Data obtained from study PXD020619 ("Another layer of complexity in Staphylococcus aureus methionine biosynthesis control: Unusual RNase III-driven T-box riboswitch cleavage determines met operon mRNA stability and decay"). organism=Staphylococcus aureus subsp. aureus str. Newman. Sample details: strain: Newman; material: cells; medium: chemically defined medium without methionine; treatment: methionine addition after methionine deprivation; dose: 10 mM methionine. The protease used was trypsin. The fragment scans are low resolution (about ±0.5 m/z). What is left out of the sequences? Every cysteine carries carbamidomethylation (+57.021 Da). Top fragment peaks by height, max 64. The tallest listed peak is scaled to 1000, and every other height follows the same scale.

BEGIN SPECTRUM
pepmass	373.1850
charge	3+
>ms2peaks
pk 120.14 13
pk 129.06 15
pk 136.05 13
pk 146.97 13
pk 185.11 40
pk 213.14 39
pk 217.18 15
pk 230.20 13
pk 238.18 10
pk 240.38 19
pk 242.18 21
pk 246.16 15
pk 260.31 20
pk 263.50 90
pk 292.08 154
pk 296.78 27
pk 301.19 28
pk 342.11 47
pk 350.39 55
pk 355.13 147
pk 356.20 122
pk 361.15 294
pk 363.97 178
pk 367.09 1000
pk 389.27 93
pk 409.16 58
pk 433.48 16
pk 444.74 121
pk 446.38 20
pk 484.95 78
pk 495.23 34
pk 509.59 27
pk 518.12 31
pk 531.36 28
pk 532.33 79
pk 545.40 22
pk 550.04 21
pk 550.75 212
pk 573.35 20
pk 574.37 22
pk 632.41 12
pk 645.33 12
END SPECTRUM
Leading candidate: QTAAYGHFGR[+10.0083] [firm, 99%]
Modifications: a heavy SILAC label on R10 | Elemental formula: C43[13C]6H70N12[15N]4O14 | Theoretical neutral mass: 1116.5340 Da | Error: -0.7 ppm | Share of listed intensity explained: 53% | Backbone bonds with an ion: 7 of 9 | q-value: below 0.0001 | Observed mass: 1116.533 Da | Order not fixed by the main ion series: A4-Y5, G6-H7
Assignments:
185.11 y1
242.18 y2
389.27 y3
292.08 y5^2+
409.16 y7^2+
444.74 y8^2+
495.23 y9^2+
301.19 b3
213.14 b2-17
355.13 b4-17
574.37 b6-18
367.09 precursor-18^3+